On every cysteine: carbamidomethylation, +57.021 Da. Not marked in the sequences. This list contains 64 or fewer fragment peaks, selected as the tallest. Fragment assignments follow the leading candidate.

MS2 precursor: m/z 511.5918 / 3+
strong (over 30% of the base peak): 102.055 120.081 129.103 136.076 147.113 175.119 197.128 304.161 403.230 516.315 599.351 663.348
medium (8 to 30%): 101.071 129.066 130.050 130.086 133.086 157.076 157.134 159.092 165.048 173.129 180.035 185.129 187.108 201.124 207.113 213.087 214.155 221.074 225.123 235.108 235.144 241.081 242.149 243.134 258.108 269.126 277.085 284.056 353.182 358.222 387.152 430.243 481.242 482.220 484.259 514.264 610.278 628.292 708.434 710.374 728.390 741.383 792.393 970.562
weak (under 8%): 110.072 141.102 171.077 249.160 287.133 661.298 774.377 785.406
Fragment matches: a1 at 101.071, imm. E at 102.055, y1 at 175.119, a2 at 214.155, b2-NH3 at 225.123, b2 at 242.149, y2-NH3 at 287.133, y2 at 304.161, b3-NH3 at 353.182, int. QEE at 387.152, y3 at 403.230, b4-H2O at 481.242, b4-NH3 at 482.220, y4 at 516.315, y5-CH4SO at 599.351, b5-H2O at 610.278, b5 at 628.292, y5 at 663.348, y6-CH4SO at 728.390, b6 at 741.383, y6-H2O at 774.377, y6 at 792.393
Leading candidate: QLQEELEM[Oxidation]LVER [very strong, 99%]
Error: -1.1 ppm
Explained intensity: 46%
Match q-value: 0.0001
Source protein: 26S proteasome non-ATPase regulatory subunit 2 (psmd2, Q6PHK7)
Location: 41-52
Organism: Danio rerio
Precursor neutral mass: 1531.754 Da
Residues whose order the peaks leave open: Q1-L2, Q3-E5

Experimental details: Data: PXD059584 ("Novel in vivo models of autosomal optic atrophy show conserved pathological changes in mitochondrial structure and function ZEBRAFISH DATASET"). The sample material stems from Danio rerio. Experimental condition: material: larval heads. Peptides were generated by digestion with trypsin. Source instrument: Q Exactive. Processing: isotope clusters collapsed and converted to charge 1; other peaks left as measured.